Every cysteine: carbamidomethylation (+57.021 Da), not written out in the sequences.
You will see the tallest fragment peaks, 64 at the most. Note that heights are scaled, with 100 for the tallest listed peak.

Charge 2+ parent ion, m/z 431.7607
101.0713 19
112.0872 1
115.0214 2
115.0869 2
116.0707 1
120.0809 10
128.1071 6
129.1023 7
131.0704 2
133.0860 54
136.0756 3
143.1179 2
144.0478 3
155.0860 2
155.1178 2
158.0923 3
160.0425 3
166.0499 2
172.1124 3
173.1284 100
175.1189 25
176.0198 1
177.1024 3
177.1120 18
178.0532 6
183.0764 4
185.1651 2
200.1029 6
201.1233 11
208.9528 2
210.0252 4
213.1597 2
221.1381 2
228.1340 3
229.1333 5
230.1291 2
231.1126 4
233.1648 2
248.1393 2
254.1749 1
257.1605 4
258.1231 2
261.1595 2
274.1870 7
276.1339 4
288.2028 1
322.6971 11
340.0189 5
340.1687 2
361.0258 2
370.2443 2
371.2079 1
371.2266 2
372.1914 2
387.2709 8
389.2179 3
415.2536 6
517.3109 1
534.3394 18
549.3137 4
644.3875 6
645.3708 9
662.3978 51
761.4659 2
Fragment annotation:
mz,ion
101.0713,Imm-Q
112.0872,Imm-R-NH3
120.0809,Imm-F
158.0923,y1-NH3
173.1284,a2
175.1189,y1
185.1651,internal LV-CO
201.1233,b2
213.1597,internal LV
228.1340,internal VQ
233.1648,internal FL-CO
248.1393,internal QF-CO
257.1605,y2-NH3
261.1595,internal FL
274.1870,y2
276.1339,internal QF
370.2443,y3-NH3
387.2709,y3
389.2179,internal QFL
517.3109,y4-NH3
534.3394,y4
645.3708,y5-NH3
662.3978,y5
761.4659,y6
Putative IDs:
1. TVQFLVR: very strong
Modifications: none
Formula: C40H67N11O10
Calculated monoisotopic mass: 861.5072 Da
Order taken from the database: none

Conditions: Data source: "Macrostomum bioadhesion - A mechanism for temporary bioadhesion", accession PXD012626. The sample originates from Macrostomum lignano. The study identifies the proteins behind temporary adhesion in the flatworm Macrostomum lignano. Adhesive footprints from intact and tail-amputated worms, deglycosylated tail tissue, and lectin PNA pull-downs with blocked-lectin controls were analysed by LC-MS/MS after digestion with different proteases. Sample conditions: strain: DV1; material: adhesive footprints. Cleavage enzyme: trypsin. These are HCD spectra acquired on Q Exactive.